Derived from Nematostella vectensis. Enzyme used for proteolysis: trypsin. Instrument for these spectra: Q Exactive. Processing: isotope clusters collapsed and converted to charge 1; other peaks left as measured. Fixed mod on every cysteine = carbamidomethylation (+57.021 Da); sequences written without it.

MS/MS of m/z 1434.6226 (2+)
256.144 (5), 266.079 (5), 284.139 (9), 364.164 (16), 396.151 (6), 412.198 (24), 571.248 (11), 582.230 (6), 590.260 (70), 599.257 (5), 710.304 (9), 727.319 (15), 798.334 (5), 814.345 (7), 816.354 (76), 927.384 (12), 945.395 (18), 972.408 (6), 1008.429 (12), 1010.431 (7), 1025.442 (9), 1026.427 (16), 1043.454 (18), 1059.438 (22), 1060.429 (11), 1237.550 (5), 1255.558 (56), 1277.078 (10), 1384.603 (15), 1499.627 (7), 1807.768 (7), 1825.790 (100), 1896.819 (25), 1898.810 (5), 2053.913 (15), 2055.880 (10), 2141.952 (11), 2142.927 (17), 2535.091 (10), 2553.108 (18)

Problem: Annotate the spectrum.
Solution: 364.164 [y3] | 590.260 [y5] | 816.354 [y7] | 945.395 [y8] | 1059.438 [y9] | 1255.558 [y11] | 1384.603 [y12] | 1499.627 [y13] | 1825.790 [y16] | 1896.819 [y17] | 2553.108 [y23] | 599.257 [b5] | 727.319 [b6] | 814.345 [b7] | 972.408 [b9] | 1043.454 [b10] | 927.384 [y8-H2O] | 1237.550 [y11-H2O] | 1807.768 [y16-H2O] | 2535.091 [y23-H2O] | 396.151 [b4-NH3] | 582.230 [b5-NH3] | 1025.442 [b10-H2O] | 1026.427 [b10-NH3] | 256.144 [PW-CO internal] | 284.139 [PW internal] | 412.198 [PWQ internal]

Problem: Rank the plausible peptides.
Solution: SNNPWQSGTAPTQDEPVNEPEPECGK
How sure: 0.99

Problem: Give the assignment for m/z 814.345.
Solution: The peak at m/z 814.345 is assigned to b7, which represents the first 7 residues (SNNPWQS), charge 1+.

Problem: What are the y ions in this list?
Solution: y3, y5, y7, y8, y9, y11, y12, y13, y16, y17 and y23.